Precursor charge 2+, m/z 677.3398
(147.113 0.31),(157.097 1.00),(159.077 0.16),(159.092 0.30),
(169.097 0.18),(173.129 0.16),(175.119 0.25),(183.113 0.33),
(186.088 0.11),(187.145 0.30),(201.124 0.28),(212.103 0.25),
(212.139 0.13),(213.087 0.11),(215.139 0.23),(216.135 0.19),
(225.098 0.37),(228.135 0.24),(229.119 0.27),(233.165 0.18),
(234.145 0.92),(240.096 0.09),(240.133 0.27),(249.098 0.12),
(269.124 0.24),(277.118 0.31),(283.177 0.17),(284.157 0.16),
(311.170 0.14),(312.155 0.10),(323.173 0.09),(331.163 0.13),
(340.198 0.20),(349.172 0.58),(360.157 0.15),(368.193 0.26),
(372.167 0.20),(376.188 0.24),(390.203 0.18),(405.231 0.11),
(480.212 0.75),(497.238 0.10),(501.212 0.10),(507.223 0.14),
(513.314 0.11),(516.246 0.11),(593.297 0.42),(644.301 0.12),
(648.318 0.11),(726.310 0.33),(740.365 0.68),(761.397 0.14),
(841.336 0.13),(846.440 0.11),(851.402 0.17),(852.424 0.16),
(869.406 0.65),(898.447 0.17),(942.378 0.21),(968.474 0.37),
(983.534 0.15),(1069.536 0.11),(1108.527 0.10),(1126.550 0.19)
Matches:
1. VGAGTVEFIMDSK (confident, 99%)
Modified residues: none; Precursor error: +0.3 ppm; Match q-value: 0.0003; Precursor neutral mass: 1352.665 Da; Termini: one end was not made by the enzyme; Stretches of unproven order: V1-G2, G4-T5
Peaks accounted for: y1 = 147.113, y2 = 234.145, y3 = 349.172, y4 = 480.212, y5 = 593.297, y6 = 740.365, y7 = 869.406, y8 = 968.474, y10 = 1126.550, b2 = 157.097, b3 = 228.135, y2-H2O = 216.135, y3-H2O = 331.163, y7-H2O = 851.402, y10-H2O = 1108.527, b5-H2O = 368.193, GT internal = 159.077, TV-CO internal = 173.129, TV-H2O internal = 183.113, GAG internal = 186.088, TV internal = 201.124, VE internal = 229.119, EF internal = 277.118, IMD internal = 360.157, VEF internal = 376.188, EFI internal = 390.203

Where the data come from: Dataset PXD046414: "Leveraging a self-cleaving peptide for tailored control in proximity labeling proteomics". Source species: Homo sapiens. Conditions of this sample: material: cells; extract: streptavidin pull-down of biotinylated proteins. Enzyme used for proteolysis: trypsin. Recorded on Q Exactive HF. Processing: isotope clusters collapsed and converted to charge 1; other peaks left as measured.